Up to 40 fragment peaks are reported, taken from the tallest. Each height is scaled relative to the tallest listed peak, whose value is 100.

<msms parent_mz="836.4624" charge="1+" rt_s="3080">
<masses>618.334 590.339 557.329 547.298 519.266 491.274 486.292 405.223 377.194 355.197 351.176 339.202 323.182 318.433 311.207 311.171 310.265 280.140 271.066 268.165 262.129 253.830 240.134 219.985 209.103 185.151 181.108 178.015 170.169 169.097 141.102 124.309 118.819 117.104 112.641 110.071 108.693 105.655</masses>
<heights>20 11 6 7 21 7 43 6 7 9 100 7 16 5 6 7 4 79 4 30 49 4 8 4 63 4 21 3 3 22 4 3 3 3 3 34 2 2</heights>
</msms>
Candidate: HAAAPAVSL
Estimated probability: 0.99
Mods: none
Formula: C37H61N11O11
Monoisotopic mass: 835.4552 Da
Precursor error: -0.1 ppm
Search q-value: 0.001
From protein: Transcription initiation factor TFIID subunit 4 (TAF4, O00268)
Residues: 209-217
Precursor neutral mass: 835.455 Da
Order not shown by the fragments: H1-A2, P5-A6, S8-L9
Annotation: 110.07 imm H; 141.10 internal-AP-CO; 169.10 internal-AP; 181.11 a2+; 209.10 b2+; 240.13 internal-AAP; 268.17 internal-PAV; 280.14 b3+; 311.17 internal-AAAP; 323.18 a4+; 339.20 internal-APAV; 351.18 b4+; 355.20 internal-PAVS; 486.29 y5+; 491.27 a6+; 519.27 b6+; 557.33 y6+; 590.34 a7+; 618.33 b7+

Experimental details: The material is from Homo sapiens. Prep note: protease digestion skipped. Acquired on Orbitrap Fusion Lumos.